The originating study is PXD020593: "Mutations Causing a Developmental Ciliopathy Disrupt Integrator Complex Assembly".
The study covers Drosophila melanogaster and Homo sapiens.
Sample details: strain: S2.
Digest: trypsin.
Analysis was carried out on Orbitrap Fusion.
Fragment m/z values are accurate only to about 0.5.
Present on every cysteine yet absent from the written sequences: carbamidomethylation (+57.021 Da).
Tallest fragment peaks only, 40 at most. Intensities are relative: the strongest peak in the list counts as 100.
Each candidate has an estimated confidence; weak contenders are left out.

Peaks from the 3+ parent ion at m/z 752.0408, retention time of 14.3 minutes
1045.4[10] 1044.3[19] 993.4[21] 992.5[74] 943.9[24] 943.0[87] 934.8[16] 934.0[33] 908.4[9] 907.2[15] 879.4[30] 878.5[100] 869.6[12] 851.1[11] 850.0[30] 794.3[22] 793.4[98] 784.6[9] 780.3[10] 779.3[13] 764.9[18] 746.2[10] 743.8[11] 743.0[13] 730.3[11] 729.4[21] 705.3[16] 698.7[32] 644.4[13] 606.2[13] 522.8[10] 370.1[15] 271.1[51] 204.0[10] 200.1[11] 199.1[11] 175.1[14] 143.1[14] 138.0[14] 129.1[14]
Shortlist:
1) AAQVEGLGAGNELHSDVSESKR, probability 0.99
Chemical formula: C92H152N30O36 | Theoretical neutral mass: 2253.0986 Da | Explained intensity: 71% | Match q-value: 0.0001 | Protein's organism: Drosophila melanogaster
Identified fragments: b2+ 143.1, y1+ 175.1, b3+ 271.1, b4+ 370.1, y9++ 522.8, y5+ 606.2, y6+ 705.3, y13++ 729.4, precursor-H2O+++ 746.2, y14++ 764.9, b9-H2O+ 779.3, y15++ 793.4, y16++ 850.0, y17-H2O++ 869.6, y17++ 878.5, y8+ 907.2, y8+ iso1 908.4, y18-H2O++ 934.0, y18++ 943.0, y19++ 992.5, y9+ 1044.3, y9+ iso1 1045.4